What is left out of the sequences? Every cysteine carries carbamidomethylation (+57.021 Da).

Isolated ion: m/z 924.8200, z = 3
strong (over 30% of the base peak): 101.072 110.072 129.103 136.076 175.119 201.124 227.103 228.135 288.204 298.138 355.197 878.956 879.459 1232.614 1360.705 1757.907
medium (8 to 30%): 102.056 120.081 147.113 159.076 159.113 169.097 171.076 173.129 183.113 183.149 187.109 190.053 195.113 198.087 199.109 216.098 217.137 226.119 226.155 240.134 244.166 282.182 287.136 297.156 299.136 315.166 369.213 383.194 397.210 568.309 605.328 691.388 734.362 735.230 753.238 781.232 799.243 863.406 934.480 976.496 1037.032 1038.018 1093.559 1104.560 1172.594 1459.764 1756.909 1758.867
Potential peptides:
  LSVQSAISTQPEAVKQQLEETSEIR isolated at M+1, probable, 90%
Formula: C117H199N33O44 | Calculated mass: 2770.4349 Da | Cleavages seen: 15 of 24 | Taxon: Homo sapiens | Precursor neutral mass: 2771.438 Da (M+1 peak) | Order not fixed by the main ion series: L1-S2, V3-Q4, S5-A6, S8-Q10, P11-A13, T21-E23
Ions assigned:
175.119	y1
288.204	y2
605.328	y5
734.362	y6
863.406	y7
976.496	y8
1104.560	y9
1232.614	y10
1360.705	y11
1459.764	y12
1756.909	y15
878.956	y15^2
1037.032	y18^2
1093.559	y19^2
1172.594	y21^2
201.124	b2
934.480	y16-17^2
183.113	b2-18
282.182	b3-18
568.309	b6-18
173.129	a2
287.136	internal QSA
297.156	internal SVQ-18
298.138	internal PEA
315.166	internal SVQ
397.210	internal PEAV
101.072	imm. Q
102.056	imm. E
879.459	y15^2+i
1757.907	y15+i

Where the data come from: organism=Homo sapiens. Sample conditions: material: peripheral blood mononuclear cells; treatment: untreated control; extract: nuclear proteins; method: Q Exactive LC-MS/MS. Proteins were cut into peptides with trypsin. Fragmentation was carried out by HCD.